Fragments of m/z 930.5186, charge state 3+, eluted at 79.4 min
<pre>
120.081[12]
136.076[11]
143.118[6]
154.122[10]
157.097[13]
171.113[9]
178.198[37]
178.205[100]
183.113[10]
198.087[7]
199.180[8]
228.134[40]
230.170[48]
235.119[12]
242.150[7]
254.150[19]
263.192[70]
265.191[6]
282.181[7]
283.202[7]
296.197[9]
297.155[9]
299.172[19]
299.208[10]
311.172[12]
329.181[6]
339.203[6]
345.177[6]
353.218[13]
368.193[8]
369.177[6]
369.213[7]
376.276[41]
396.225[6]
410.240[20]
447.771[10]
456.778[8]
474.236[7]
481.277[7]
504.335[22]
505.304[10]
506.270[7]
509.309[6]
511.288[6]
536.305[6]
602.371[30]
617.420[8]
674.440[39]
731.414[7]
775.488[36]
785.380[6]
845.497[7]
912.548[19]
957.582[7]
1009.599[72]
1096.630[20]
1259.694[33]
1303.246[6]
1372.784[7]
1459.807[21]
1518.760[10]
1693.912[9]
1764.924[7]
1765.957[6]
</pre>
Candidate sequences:
#1 VGAVASLIQSVASFSIYSPHTGIQK[TMT6plex] (near certain, 98%)
Formula: C124[13C]4H206N31[15N]O37
Calculated monoisotopic mass: 2788.5326 Da
Error: +0.5 ppm
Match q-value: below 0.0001
Protein match: Carboxypeptidase Q (Cpq, Q9WVJ3)
Organism: Mus musculus
Precursor neutral mass: 2788.534 Da
Order not fixed by the main ion series: V1-G2, V4-A12, S13-F14
Fragment ions: 376.276 is y1 | 504.335 is y2 | 617.420 is y3 | 674.440 is y4 | 775.488 is y5 | 912.548 is y6 | 456.778 is y6++ | 1009.599 is y7 | 505.304 is y7++ | 1259.694 is y9 | 1372.784 is y10 | 1459.807 is y11 | 157.097 is b2 | 228.134 is b3 | 1096.630 is b12 | 1693.912 is b17 | 447.771 is y6-H2O++ | 143.118 is int. AV-CO | 171.113 is int. AV | 235.119 is int. PH | 242.150 is int. IQ | 299.172 is int. GIQ | 311.172 is int. IQS-H2O | 329.181 is int. IQS | 345.177 is int. SVAS | 506.270 is int. PHTGI | 120.081 is immonium F | 136.076 is immonium Y | 230.170 is tag ion

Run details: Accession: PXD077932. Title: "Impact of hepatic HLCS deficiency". Source species: Mus musculus. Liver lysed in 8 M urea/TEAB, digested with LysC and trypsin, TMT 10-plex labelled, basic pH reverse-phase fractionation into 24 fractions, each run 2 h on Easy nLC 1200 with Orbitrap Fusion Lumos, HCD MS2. Sample conditions: run type: fraction series; material: liver; genotype: Hlcs floxed; time: 24 h fasted; tmt mix: eGFP-injected control and iCre-injected Hlcs liver knockout; fraction: 24. Digestion was done with trypsin. Fragmentation by HCD; spectra measured on Orbitrap Fusion Lumos.